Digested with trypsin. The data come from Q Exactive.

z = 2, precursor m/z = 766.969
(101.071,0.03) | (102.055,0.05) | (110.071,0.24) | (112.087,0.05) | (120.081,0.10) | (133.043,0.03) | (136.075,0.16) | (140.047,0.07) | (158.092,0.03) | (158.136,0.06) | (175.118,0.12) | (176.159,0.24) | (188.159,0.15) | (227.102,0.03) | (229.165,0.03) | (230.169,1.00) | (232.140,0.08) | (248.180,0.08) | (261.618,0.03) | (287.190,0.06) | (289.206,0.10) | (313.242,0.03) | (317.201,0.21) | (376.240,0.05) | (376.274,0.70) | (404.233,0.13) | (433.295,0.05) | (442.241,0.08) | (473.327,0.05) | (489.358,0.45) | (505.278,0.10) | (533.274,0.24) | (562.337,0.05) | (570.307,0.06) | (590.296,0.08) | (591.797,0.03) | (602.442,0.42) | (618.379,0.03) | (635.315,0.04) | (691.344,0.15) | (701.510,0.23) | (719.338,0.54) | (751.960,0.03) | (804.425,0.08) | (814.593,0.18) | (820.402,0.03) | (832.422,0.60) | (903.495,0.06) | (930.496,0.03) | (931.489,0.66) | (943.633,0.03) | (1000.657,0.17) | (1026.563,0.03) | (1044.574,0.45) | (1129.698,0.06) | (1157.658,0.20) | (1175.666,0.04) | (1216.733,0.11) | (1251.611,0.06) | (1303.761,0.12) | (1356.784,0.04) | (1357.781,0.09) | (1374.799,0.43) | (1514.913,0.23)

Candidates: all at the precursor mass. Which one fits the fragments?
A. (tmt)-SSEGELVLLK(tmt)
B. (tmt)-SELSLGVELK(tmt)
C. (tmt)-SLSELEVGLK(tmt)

A, that is, (tmt)-SSEGELVLLK(tmt). In terms of matched b and y ions, the counts are 18 for A, 6 for B and 6 for C.

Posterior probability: 99%
Ion assignments:
ion	m/z
y1	376.274
y2	489.358
y3	602.442
y4	701.510
y5	814.593
y6	943.633
y7	1000.657
y8	1129.698
y9	1216.733
b1	317.201
b2	404.233
b3	533.274
b4	590.296
b5	719.338
b6	832.422
b7	931.489
b8	1044.574
b9	1157.658
b8-H2O	1026.563
a1	289.206
a2	376.240
a3	505.278
a5	691.344
a6	804.425
a7	903.495
immonium E	102.055
whole tag	230.169